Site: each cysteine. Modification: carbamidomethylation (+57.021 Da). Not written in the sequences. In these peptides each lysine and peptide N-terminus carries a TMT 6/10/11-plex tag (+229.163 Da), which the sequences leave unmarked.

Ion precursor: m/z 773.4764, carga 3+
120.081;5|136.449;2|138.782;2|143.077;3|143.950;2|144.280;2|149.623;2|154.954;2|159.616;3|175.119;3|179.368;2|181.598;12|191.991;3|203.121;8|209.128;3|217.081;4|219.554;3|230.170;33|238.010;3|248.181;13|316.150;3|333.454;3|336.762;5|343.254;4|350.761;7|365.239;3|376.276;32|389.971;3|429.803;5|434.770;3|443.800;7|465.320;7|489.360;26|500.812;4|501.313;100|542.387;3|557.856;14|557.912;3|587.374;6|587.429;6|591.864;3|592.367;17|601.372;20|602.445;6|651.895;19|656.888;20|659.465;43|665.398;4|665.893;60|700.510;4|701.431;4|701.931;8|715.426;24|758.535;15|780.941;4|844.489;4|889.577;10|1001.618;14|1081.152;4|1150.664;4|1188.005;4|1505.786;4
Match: KLWDISEVMVGILK [0.99]
Elemental formula: C100[13C]12H187N20[15N]3O26S; Matched intensity: 72%; Backbone bonds with an ion: 13 of 13; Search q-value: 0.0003; Protein: Retinol dehydrogenase 14 (Rdh14, A6HAN7); Location: 321-334; Species: Rattus norvegicus; Observed mass: 2317.407 Da; Order taken from the database: none
Assignments: 501.313 b4++, 665.893 b7++, 659.465 y4+, 230.170 whole tag, 376.276 y1+, 489.360 y2+, 715.426 b8++, 601.372 b6++, 656.888 b7-H2O++, 592.367 b6-H2O++, 758.535 y5+, 1001.618 b4+, 557.856 b5++, 889.577 y6+, 443.800 b3++, 350.761 b2++, 602.445 y3+, 587.429 b1+, 700.510 b2+, 217.081 int(SE), 780.941 b9++, 316.150 int(DIS)

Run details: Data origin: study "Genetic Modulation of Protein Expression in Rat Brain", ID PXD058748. Source organism: Rattus norvegicus. Sample conditions: material: whole brain. Protein cleavage by trypsin. MS/MS on Orbitrap Fusion, fragmentation by HCD.